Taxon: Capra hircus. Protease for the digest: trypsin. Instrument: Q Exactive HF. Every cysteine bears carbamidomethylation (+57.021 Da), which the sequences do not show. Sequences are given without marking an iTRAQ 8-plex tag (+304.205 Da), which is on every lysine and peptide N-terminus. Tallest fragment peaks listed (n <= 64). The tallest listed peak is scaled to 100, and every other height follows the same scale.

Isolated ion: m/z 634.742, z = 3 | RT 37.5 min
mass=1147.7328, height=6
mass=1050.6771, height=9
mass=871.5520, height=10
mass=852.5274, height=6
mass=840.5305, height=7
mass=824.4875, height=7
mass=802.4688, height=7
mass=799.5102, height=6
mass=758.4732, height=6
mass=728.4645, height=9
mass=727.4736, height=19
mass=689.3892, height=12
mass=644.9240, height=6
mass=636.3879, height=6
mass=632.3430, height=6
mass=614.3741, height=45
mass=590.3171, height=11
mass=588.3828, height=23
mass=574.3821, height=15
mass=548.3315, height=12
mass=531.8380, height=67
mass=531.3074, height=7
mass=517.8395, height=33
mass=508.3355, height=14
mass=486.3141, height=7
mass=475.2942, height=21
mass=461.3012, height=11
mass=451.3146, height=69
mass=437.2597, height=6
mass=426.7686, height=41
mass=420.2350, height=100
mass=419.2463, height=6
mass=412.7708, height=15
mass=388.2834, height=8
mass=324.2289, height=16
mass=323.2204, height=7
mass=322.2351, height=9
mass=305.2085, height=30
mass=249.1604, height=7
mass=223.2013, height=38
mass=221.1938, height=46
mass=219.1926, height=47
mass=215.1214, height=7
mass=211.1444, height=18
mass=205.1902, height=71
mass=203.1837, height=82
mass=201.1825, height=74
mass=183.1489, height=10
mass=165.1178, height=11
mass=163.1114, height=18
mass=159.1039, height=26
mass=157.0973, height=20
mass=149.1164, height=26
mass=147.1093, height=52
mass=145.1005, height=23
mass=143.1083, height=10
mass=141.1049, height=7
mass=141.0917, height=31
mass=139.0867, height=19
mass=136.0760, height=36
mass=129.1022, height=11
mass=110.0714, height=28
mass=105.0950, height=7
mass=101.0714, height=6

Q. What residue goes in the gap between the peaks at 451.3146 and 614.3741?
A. Peak-to-peak difference 163.0595; matches tyrosine (Y), residue mass 163.0633.

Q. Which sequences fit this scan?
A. {"DKPLIIYK": 0.99}

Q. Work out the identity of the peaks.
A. 451.3146 = y1, 614.3741 = y2, 727.4736 = y3, 840.5305 = y4, 1050.6771 = y6, 420.2350 = b1, 852.5274 = b2, 426.7686 = b2 2+, 475.2942 = b3 2+, 531.8380 = b4 2+, 588.3828 = b5 2+, 644.9240 = b6 2+, 136.0760 = imm. Y, 305.2085 = tag ion

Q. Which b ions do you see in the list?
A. b1, b2, b3, b4, b5 and b6.

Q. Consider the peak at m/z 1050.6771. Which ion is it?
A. m/z: 1050.6771 | Ion: y6 | Description: the last 6 residues (PLIIYK), charge 1+